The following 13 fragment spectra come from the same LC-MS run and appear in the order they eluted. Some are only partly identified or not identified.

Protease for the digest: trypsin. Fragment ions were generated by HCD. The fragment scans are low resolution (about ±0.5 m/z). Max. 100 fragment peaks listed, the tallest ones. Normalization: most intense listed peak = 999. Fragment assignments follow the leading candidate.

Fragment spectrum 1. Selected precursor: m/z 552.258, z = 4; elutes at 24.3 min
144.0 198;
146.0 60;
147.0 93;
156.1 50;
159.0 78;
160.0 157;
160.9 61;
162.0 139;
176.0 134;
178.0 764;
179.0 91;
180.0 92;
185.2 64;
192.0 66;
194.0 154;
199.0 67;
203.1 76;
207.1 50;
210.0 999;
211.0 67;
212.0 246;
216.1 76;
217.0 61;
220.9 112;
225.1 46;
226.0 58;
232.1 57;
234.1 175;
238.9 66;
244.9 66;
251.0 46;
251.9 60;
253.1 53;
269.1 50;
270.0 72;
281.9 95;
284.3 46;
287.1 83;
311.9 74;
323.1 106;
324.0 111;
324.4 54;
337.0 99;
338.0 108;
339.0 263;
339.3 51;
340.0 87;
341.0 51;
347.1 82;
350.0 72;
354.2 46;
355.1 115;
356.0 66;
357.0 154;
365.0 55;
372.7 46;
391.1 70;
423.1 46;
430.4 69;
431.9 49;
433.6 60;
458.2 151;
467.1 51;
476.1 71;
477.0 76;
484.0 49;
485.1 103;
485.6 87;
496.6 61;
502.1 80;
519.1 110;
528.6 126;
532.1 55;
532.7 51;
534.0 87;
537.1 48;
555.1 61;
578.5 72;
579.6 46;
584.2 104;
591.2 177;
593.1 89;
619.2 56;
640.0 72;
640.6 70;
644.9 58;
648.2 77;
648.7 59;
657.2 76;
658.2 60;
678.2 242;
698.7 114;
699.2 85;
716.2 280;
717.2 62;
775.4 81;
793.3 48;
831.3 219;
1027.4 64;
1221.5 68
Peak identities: 147.0 y1+ +K, 234.1 y2+ +S, 347.1 y3+ +L, 591.2 y5+ +DE, 678.2 y6+ +S, 287.1 b2+ +(cam)-KT, 144.0 b2++, 502.1 b4+ +SQ, 716.2 b6+ +LT, 831.3 b7+ +D, 528.6 b9++ +HS, 593.1 b10++ +E, 657.2 b11++ +E, 216.1 y2-H2O+, 458.2 y4-H2O+, 269.1 b2-H2O+, 357.0 b3-NH3+, 698.7 b12-H2O++, 485.1 b4-NH3+ or b8++, 717.2 b6+ isotope
Interpretation: (cam)-KTSQLTDHSEETNSDELSK, probability 70%

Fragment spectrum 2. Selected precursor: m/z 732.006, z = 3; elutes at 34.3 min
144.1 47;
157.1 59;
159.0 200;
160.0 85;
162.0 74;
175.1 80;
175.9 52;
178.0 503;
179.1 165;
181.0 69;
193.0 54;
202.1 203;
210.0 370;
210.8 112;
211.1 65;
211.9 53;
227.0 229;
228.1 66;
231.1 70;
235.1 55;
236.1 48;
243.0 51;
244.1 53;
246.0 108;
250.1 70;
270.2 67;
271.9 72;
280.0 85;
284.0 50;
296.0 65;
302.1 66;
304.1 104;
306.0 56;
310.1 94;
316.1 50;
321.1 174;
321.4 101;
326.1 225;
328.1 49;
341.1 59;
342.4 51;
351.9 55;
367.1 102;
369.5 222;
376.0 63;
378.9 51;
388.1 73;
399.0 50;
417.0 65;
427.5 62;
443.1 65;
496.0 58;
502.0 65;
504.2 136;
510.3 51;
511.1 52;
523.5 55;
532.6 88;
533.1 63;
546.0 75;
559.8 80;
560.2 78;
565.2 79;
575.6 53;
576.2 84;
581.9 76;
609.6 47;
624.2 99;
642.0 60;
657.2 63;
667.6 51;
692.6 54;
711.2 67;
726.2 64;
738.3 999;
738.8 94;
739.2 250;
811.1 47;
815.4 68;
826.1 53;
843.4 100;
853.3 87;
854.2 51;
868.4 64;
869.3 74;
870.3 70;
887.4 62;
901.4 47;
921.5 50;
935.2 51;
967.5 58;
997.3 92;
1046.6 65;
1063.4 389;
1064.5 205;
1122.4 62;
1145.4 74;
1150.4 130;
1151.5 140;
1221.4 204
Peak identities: 175.1 y1+ +R, 304.1 y2+ +E, 504.2 y4+ +AE, 321.1 y5++ +H, 738.3 y6+ +P, 369.5 y6++, 853.3 y7+ +D, 1063.4 y9+ +PL, 1150.4 y10+ +S, 576.2 y10++, 1221.4 y11+ +A, 159.0 b2+ +SA, 246.0 b3+ +S, 202.1 b4++ +R, 843.4 b9+, 157.1 y1-H2O+, 624.2 y5-NH3+, 854.2 y7+ isotope, 1064.5 y9+ isotope
Interpretation: SASRGGPETEASPLDPHAEER picked at isotope +1, probability 90%
Modifications: none
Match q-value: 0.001

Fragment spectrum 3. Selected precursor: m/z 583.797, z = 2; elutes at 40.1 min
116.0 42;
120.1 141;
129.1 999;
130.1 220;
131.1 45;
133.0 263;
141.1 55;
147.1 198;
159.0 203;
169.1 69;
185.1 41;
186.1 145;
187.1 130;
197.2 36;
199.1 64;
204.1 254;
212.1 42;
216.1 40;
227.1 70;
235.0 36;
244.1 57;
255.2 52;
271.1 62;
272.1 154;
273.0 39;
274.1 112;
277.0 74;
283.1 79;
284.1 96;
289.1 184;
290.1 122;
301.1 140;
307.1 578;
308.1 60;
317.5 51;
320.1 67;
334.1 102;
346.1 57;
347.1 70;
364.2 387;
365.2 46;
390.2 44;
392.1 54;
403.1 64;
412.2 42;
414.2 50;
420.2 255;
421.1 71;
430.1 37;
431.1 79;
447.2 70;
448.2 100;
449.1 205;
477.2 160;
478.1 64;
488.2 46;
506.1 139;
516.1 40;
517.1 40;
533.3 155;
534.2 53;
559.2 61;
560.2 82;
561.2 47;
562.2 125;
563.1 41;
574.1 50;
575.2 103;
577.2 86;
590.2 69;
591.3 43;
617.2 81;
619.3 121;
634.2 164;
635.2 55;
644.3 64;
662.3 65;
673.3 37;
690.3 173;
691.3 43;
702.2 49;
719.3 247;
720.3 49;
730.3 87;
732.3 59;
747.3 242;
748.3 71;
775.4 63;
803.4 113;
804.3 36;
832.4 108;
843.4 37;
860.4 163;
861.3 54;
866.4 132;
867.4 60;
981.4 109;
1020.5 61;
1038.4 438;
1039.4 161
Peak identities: 147.1 y1+ +K, 307.1 y2+ +C(cam), 420.2 y3+ +L, 533.3 y4+ +L, 719.3 y5+ +E(cam), 866.4 y6+ +F, 981.4 y7+ +D, 1038.4 y8+ +G, 186.1 b2+ +KG, 301.1 b3+ +D, 448.2 b4+ +F, 634.2 b5+ +E(cam), 747.3 b6+ +L, 860.4 b7+ +L, 129.1 y1-H2O+, 289.1 y2-H2O+, 403.1 y3-NH3+, 169.1 b2-NH3+, 283.1 b3-H2O+, 284.1 b3-NH3+, 430.1 b4-H2O+, 431.1 b4-NH3+, 617.2 b5-NH3+, 730.3 b6-NH3+, 843.4 b7-NH3+, 832.4 a7+, 120.1 immonium F, 421.1 y3+ isotope, 534.2 y4+ isotope, 635.2 b5+ isotope, 720.3 y5+ isotope, 748.3 b6+ isotope, 861.3 b7+ isotope, 867.4 y6+ isotope, 1039.4 y8+ isotope
Interpretation: KGDFE(cam)LLC(cam)K, probability 75%

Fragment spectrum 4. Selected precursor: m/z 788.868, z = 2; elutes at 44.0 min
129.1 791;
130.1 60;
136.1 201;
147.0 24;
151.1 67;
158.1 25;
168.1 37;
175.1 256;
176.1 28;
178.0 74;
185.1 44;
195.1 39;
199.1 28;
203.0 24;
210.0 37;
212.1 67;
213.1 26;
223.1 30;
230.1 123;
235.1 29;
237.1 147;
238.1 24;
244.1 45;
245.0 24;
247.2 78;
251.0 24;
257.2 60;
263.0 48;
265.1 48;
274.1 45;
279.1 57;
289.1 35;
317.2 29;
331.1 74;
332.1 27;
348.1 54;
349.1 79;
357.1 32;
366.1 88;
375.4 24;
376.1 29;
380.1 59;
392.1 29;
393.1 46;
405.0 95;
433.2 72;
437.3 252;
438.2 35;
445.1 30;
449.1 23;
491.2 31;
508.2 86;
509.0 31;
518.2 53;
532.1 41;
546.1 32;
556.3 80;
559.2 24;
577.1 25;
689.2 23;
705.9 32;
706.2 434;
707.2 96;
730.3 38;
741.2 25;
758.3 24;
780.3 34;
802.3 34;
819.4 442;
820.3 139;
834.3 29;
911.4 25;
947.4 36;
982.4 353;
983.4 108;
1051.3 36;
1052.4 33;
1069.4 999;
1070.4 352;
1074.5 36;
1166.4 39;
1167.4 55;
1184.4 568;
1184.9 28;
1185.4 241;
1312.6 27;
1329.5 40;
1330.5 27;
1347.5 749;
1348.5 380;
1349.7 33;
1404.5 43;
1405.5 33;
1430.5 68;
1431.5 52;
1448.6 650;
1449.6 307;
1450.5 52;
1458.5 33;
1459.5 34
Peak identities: 175.1 y1+ +R, 274.1 y2+ +V, 437.3 y3+ +Y, 706.2 y6+ +GD(-h2o)D, 819.4 y7+ +L, 982.4 y8+ +Y, 1069.4 y9+ +S, 1184.4 y10+ +D, 1347.5 y11+ +Y, 1448.6 y12+ +T, 230.1 b2+ +KT, 393.1 b3+ +Y, 508.2 b4+ +D, 758.3 b6+ +SY, 158.1 y1-NH3+, 257.2 y2-NH3+, 689.2 y6-NH3+, 802.3 y7-NH3+, 1051.3 y9-H2O+, 1166.4 y10-H2O+, 1167.4 y10-NH3+, 1329.5 y11-H2O+, 1430.5 y12-H2O+, 212.1 b2-H2O+, 376.1 b3-NH3+, 491.2 b4-NH3+, 577.1 b5-H2O+, 741.2 b6-NH3+, 911.4 b8-NH3+, 730.3 a6+, 136.1 immonium Y, 438.2 y3+ isotope, 509.0 b4+ isotope, 707.2 y6+ isotope, 820.3 y7+ isotope, 983.4 y8+ isotope, 1070.4 y9+ isotope, 1348.5 y11+ isotope, 1449.6 y12+ isotope
Interpretation: KTYDSYLGD(-h2o)DYVR, probability 45%; alternatively KTYDSYLGDD(-h2o)YVR, probability 45%

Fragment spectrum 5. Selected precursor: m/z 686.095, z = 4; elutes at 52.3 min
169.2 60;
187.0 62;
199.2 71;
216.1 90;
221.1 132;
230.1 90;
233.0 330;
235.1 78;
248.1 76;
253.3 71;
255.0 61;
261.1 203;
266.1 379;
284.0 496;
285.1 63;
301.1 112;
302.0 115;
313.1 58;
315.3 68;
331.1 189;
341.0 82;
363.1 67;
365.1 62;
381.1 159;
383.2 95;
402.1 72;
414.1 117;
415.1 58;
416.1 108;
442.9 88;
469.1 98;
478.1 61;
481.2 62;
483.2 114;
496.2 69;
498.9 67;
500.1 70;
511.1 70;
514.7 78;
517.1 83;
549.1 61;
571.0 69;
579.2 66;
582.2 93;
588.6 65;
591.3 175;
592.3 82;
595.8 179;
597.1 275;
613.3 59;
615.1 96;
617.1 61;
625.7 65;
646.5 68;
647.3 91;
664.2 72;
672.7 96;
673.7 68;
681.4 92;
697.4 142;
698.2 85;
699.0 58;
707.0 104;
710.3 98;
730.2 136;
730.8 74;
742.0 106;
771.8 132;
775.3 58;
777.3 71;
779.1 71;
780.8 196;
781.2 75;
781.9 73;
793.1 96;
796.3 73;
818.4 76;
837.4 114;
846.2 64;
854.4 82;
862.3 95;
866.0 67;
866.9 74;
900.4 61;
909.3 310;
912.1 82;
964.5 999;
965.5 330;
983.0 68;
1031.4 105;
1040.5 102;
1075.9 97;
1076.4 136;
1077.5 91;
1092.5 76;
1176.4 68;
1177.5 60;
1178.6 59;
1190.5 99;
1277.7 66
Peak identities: 284.0 y2+ +HK, 383.2 y3+ +V, 697.4 y6+ +SQV, 964.5 y9+ +PAV, 1092.5 y10+ +K, 730.2 y13++ +N(deam)DH, 780.8 y14++ +T, 837.4 y15++ +I, 909.3 y17++ +SG, 983.0 y18++ +F, 1040.5 y19++ +D, 1076.4 y20++ +A, 1190.5 y22++ +ND, 261.1 b2+ +IF, 591.3 b5+ +TND, 777.3 b7+ +AD, 266.1 y2-H2O+, 771.8 y14-H2O++, 233.0 a2+, 592.3 b5+ isotope, 965.5 y9+ isotope
Interpretation: IFTNDADFSGITN(deam)DHKPAVSQVVHK, probability 95%
Modifications: deamidation on N13
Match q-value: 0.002

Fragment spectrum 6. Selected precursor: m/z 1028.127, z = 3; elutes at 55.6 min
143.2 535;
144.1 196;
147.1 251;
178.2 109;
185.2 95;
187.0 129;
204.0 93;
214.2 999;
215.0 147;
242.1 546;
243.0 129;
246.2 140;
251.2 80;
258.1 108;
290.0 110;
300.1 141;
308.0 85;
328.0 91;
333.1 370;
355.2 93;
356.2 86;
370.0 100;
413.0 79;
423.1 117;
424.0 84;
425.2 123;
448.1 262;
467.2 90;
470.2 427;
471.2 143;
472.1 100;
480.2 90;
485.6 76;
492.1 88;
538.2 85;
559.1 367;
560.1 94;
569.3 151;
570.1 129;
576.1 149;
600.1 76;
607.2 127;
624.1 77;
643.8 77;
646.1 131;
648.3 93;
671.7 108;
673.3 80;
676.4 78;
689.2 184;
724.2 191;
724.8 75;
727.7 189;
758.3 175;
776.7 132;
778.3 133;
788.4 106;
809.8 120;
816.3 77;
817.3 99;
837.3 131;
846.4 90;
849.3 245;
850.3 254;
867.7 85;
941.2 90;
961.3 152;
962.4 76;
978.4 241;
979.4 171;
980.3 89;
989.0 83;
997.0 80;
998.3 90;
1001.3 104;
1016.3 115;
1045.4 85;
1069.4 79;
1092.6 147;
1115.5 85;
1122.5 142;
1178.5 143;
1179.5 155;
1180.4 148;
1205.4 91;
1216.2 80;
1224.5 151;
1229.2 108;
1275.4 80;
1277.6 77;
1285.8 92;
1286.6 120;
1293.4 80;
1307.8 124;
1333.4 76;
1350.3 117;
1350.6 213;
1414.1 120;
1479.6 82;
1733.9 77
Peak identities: 147.1 y1+ +K, 333.1 y3+ +GE, 448.1 y4+ +D, 576.1 y5+ +Q, 689.2 y6+ +L, 849.3 y7+ +C(cam), 425.2 y7++, 978.4 y8+ +E, 1178.5 y10+ +SL, 242.1 b2+ +(cam)-LA, 355.2 b3+ +L, 470.2 b4+ +D, 569.3 b5+ +V, 643.8 b11++, 258.1 y2-H2O+, 559.1 y5-NH3+, 961.3 y8-NH3+, 1275.4 y11-NH3+, 143.2 a1+, 214.2 a2+, 471.2 b4+ isotope, 560.1 y5-NH3+ isotope, 962.4 y8-NH3+ isotope, 979.4 y8+ isotope
Interpretation: (cam)-LALDVAHIHEEC(cam)C(cam)QGNSLEC(cam)LQDGEK, probability 70%

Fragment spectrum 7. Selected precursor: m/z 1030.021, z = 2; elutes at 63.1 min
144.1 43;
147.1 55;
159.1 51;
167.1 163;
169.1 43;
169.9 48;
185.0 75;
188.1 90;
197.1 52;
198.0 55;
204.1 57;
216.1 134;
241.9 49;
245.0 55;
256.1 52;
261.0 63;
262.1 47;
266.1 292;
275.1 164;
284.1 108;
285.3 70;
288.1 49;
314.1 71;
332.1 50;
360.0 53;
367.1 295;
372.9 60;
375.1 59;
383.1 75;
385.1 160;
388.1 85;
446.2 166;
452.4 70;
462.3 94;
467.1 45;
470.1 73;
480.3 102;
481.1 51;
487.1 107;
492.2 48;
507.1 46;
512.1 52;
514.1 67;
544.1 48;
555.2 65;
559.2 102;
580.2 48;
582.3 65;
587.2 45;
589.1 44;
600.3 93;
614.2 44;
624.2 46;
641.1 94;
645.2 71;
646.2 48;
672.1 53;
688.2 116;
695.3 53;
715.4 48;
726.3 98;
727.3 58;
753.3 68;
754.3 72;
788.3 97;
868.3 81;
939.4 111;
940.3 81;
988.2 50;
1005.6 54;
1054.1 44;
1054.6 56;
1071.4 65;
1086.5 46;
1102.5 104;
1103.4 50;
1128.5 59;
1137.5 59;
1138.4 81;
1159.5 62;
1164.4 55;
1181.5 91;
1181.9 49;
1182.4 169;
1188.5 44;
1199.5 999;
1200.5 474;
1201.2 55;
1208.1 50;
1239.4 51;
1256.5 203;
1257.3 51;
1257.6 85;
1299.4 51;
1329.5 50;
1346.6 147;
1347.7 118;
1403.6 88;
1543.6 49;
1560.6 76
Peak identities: nothing assigned
Interpretation: no reliable match

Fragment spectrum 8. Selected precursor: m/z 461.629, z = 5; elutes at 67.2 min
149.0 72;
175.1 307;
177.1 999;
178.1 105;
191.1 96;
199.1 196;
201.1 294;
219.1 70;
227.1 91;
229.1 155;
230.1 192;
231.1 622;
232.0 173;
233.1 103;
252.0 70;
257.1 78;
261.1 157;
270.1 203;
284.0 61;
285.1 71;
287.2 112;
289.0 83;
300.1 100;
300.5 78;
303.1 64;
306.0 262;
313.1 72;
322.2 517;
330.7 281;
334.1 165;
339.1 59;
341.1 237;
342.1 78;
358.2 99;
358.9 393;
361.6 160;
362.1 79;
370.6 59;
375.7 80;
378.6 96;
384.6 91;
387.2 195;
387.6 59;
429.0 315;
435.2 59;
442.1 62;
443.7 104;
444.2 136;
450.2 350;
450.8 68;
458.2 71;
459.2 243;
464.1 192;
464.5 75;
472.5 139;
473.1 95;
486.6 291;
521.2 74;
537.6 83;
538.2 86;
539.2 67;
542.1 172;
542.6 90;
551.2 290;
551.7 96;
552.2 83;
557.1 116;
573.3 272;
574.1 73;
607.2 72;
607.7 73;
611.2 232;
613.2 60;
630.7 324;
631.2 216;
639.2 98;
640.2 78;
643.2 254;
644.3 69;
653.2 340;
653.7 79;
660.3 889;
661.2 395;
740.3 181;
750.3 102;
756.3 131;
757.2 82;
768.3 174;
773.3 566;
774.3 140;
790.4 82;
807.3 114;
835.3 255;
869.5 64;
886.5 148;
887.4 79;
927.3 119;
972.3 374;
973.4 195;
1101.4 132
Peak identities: 175.1 y1+ +R, 322.2 y2+ +F, 459.2 y3+ +H, 230.1 y3++, 573.3 y4+ +N, 287.2 y4++, 660.3 y5+ +S, 330.7 y5++, 773.3 y6+ +L, 387.2 y6++, 886.5 y7+ +L, 443.7 y7++, 334.1 b2+ +(cam)-FE, 435.2 b3+ +T, 835.3 b6+ +DRE, 972.3 b7+ +H, 653.2 b10++ +FAD, 442.1 y3-NH3+, 643.2 y5-NH3+, 756.3 y6-NH3+, 177.1 a1+, 306.0 a2+, 807.3 a6+, 574.1 y4+ isotope, 661.2 y5+ isotope, 757.2 y6-NH3+ isotope, 774.3 y6+ isotope, 887.4 y7+ isotope, 973.4 b7+ isotope
Interpretation: (cam)-FETDREHFADLLLSNHFR, probability 70%

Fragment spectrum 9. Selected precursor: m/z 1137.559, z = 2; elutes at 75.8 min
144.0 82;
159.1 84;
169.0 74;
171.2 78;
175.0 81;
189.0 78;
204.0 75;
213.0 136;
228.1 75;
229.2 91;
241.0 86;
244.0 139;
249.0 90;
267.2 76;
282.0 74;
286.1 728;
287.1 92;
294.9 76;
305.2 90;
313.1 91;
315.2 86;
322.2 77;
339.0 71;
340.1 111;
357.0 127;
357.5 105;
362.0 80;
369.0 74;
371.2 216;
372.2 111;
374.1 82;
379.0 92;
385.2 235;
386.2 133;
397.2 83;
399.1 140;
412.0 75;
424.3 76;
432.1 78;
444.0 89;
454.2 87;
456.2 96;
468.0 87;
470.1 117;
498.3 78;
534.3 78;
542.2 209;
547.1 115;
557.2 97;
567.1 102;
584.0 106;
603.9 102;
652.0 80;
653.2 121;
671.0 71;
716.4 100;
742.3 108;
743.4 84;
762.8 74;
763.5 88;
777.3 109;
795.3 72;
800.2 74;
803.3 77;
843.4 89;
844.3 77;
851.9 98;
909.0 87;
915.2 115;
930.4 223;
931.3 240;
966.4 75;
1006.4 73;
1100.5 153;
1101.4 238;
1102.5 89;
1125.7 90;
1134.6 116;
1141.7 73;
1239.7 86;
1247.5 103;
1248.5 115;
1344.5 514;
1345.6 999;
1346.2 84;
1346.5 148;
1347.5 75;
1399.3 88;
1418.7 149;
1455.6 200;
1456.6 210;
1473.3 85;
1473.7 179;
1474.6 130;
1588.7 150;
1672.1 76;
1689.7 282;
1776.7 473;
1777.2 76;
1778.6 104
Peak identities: 175.0 y1+ +R, 322.2 y2+ +F, 542.2 y4+ +YG, 742.3 y6+ +AE, 843.4 y7+ +T, 1100.5 y10+ +GLS, 1247.5 y11+ +F, 1344.5 y12+ +P, 1473.7 y13+ +Q(deam), 1588.7 y14+ +D, 795.3 y14++, 1689.7 y15+ +T, 1776.7 y16+ +S, 171.2 b2+ +IG, 286.1 b3+ +D, 399.1 b4+ +L, 498.3 b5+ +V, 305.2 y2-NH3+, 1456.6 y13-NH3+, 371.2 a4+, 470.1 a5+, 557.2 a6+, 930.4 y8+ or b9+, 1474.6 y13+ isotope
Interpretation: IGDLVSTDQ(deam)PFGLSTAEYGFR, probability 80%; alternatively IGDLVSTDQPFGLSTAEYGFR picked at isotope +1, probability 5%

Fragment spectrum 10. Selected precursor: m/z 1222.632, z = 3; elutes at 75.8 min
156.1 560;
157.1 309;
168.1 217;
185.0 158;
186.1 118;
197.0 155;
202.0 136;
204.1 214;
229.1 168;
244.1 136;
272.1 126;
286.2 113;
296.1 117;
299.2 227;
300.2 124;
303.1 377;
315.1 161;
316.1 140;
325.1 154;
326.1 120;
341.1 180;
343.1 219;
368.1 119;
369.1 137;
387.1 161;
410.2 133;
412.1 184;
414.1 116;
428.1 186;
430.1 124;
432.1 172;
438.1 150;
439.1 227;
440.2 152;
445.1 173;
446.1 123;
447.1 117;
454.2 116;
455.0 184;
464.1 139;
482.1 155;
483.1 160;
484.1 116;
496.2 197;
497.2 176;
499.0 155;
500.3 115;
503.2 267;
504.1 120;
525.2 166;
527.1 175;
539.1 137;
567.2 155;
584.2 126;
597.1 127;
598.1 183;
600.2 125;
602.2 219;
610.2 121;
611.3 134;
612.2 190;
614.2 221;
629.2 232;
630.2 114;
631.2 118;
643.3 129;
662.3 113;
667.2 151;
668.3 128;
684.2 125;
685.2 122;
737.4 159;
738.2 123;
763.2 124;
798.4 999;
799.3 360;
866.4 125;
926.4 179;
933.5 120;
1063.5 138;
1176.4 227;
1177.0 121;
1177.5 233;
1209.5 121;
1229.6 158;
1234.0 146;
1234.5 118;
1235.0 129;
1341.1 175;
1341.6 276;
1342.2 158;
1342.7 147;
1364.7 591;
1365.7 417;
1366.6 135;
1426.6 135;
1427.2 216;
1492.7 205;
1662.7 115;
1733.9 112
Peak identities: 156.1 y1+ +H, 303.1 y2+ +F, 432.1 y3+ +E, 503.2 y4+ +A, 602.2 y5+ +V, 798.4 y7+ +PV, 926.4 y8+ +K, 1364.7 y12+, 1492.7 y13+ +K, 1662.7 y15+ +GL, 1733.9 y16+ +A, 1063.5 y19++ +VYE, 1234.0 y23++, 1341.1 y25++ +TL, 185.0 b2+ +AI, 272.1 b3+ +S, 629.2 b6+ +NNE, 584.2 y5-H2O+, 368.1 b4-H2O+, 369.1 b4-NH3+, 483.1 b5-NH3+, 611.3 b6-H2O+, 612.2 b6-NH3+, 244.1 a3+, 504.1 y4+ isotope, 630.2 b6+ isotope, 799.3 y7+ isotope, 1365.7 y12+ isotope
Interpretation: AISNNEADAVTLDGGLVYEAGLKPNNLKPVVAEFH, probability 99%
Modifications: none
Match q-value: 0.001

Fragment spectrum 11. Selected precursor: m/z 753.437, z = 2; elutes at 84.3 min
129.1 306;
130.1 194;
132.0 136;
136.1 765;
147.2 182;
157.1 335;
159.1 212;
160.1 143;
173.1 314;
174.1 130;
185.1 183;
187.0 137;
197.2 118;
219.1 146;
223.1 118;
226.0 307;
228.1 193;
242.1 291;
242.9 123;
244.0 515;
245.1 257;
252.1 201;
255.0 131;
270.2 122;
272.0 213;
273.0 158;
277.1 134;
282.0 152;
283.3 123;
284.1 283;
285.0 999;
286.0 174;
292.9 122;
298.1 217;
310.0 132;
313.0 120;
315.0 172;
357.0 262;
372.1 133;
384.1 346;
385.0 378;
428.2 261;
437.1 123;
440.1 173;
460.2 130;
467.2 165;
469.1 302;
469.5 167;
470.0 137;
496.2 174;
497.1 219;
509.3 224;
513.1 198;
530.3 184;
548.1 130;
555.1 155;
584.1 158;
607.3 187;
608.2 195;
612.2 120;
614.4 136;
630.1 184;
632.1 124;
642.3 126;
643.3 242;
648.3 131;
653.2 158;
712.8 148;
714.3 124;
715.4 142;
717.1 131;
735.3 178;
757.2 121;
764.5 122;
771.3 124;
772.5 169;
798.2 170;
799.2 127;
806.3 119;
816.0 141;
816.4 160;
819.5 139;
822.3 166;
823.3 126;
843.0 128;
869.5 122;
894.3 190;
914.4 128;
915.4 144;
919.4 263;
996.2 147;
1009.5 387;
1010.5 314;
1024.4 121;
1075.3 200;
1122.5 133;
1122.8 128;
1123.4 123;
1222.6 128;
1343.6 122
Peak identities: 244.0 y2+ +PK, 372.1 y3+ +Q, 469.1 y4+ +P, 653.2 y6+ +LA, 1009.5 y10+, 1122.5 y11+ +L, 157.1 b1+ +(carb)-L, 285.0 b2+ +Q, 384.1 b3+ +V, 497.1 b4+ +L, 226.0 y2-H2O+, 129.1 a1+ or y1-H2O+, 1010.5 y10+ isotope
Interpretation: (carb)-LQVLGEGLLAPQPK, probability 90%
Modifications: carbamylation on the N-terminus
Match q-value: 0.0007

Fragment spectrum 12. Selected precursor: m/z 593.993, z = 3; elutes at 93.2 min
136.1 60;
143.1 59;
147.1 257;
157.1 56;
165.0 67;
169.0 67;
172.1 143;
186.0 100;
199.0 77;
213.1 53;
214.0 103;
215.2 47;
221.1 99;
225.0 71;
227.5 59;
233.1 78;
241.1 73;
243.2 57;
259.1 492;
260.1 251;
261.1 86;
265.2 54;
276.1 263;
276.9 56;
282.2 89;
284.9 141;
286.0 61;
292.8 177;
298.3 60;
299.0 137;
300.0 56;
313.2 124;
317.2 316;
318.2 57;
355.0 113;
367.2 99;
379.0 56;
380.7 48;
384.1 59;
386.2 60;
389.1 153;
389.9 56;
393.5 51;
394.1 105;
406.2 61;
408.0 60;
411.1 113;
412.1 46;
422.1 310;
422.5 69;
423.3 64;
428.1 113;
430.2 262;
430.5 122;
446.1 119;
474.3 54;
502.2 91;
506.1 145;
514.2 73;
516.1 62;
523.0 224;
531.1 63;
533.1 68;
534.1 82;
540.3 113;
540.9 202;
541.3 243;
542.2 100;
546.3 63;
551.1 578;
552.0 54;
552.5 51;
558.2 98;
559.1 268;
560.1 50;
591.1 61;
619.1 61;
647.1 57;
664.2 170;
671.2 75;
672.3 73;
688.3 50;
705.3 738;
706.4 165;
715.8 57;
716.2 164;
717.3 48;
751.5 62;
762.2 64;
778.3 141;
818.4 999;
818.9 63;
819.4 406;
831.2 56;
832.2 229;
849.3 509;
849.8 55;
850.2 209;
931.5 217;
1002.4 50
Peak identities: 147.1 y1+ +K, 260.1 y2+ +I, 317.2 y3+ +G, 430.2 y4+ +L, 558.2 y5+ +Q, 705.3 y6+ +F, 931.5 y8+ +IL, 259.1 b2+ +(cam)-SN, 422.1 b3+ +Y, 551.1 b4+ +E, 664.2 b5+ +L, 778.3 b6+ +N, 849.3 b7+ +A, 540.3 y5-H2O+, 688.3 y6-NH3+, 534.1 b4-NH3+, 394.1 a3+, 818.4 y7+ or y14++, 136.1 immonium Y, 552.0 b4+ isotope, 706.4 y6+ isotope
Interpretation: (cam)-SNYELNAILFQLGIK, probability 75%

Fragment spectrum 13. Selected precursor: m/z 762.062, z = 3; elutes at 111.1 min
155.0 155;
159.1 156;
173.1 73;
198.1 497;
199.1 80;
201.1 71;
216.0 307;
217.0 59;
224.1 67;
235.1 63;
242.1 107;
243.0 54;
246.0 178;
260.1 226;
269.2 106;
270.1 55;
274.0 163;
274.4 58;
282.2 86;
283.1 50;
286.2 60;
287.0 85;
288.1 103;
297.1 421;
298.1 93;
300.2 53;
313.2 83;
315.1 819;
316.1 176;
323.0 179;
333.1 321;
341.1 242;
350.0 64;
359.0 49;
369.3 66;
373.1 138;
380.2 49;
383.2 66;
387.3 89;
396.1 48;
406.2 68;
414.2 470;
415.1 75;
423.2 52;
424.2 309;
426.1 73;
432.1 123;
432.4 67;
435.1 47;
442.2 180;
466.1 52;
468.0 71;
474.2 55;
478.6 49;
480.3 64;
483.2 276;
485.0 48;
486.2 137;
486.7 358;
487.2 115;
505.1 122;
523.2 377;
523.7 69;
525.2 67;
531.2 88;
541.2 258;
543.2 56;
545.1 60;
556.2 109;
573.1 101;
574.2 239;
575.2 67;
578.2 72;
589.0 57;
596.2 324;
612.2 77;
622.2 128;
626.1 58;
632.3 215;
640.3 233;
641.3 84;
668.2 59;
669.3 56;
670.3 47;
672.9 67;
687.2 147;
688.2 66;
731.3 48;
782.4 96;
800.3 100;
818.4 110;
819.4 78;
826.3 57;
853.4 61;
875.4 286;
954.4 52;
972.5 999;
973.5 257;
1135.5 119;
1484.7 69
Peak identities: 333.1 y2+ +WK, 432.1 y3+ +V, 531.2 y4+ +V, 632.3 y5+ +T, 731.3 y6+ +V, 818.4 y7+ +S, 875.4 y8+ +G, 972.5 y9+ +P, 486.7 y9++, 1135.5 y10+ +Y, 1484.7 y13+ +SDF, 216.0 b2+ +(carb)-AT, 315.1 b3+ +V, 414.2 b4+ +V, 574.2 b5+ +C(cam), 687.2 b6+ +L, 800.3 b7+ +I, 954.4 y9-H2O+, 198.1 b2-H2O+, 297.1 b3-H2O+, 396.1 b4-H2O+, 556.2 b5-H2O+, 782.4 b7-H2O+, 159.1 immonium W, 688.2 b6+ isotope, 973.5 y9+ isotope
Interpretation: (carb)-ATVVC(cam)LISDFYPGSVTVVWK, probability 90%
Modifications: carbamylation on the N-terminus and carbamidomethylation on C5
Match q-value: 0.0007